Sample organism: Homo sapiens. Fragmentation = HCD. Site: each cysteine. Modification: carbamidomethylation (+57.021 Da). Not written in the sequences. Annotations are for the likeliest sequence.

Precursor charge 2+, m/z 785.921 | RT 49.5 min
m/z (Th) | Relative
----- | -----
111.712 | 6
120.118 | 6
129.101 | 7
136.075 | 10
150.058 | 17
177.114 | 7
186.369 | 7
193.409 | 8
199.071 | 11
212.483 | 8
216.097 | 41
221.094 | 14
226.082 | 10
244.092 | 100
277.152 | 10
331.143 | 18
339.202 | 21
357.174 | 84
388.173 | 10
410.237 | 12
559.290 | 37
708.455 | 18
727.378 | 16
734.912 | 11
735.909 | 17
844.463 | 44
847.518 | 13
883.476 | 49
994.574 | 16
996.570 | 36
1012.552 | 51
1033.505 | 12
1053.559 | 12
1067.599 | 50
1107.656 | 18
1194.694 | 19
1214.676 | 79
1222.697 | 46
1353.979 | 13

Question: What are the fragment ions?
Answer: 150.058 -> y1 +M, 221.094 -> y2 +A, 559.290 -> y5 +PIQ, 727.378 -> y7 +PA, 883.476 -> y8 +R, 996.570 -> y9 +L, 1067.599 -> y10 +A, 1214.676 -> y11 +F, 244.092 -> b2 +NE, 357.174 -> b3 +L, 844.463 -> b7, 1012.552 -> b9 +PA, 1222.697 -> b11 +PI, 331.143 -> y3-H2O, 226.082 -> b2-H2O, 216.097 -> a2, 1194.694 -> a11, 339.202 -> int PIQ, 410.237 -> int APIQ

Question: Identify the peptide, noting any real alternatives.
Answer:
#1 NELFALRPAPIQAM: confident